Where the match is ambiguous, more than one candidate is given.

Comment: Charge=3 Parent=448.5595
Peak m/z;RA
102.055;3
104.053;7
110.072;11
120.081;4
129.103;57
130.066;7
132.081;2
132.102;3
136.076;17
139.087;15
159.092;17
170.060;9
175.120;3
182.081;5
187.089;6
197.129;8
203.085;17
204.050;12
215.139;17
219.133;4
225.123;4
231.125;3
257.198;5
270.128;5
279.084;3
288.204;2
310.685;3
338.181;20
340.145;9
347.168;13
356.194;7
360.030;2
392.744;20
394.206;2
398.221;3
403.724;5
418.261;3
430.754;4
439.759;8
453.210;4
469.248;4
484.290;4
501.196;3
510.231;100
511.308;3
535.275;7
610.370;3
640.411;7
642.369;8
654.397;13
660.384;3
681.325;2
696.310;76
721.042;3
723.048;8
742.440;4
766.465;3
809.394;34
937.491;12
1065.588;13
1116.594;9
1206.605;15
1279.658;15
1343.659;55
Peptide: M(ox)MKKLWGDRY 0.55; alternatively MM(ox)KKLWGDRY 0.45
Organism: Homo sapiens
Observed mass: 1342.657 Da
Identified fragments (first sequence):
mz,ion
182.081,y1
338.181,y2
453.210,y3
510.231,y4
696.310,y5
809.394,y6
937.491,y7
469.248,y7^2
1065.588,y8
279.084,b2
535.275,b4
340.145,y5-NH3^2
1343.659,p
257.198,internal-KK
104.053,imm. M
136.076,imm. Y
159.092,imm. W

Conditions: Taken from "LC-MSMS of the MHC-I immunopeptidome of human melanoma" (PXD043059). Source species: Homo sapiens. The sample: extract: MHC class I immunoprecipitated peptides. The samples were not digested with a protease. Instrument of acquisition: orbitrap.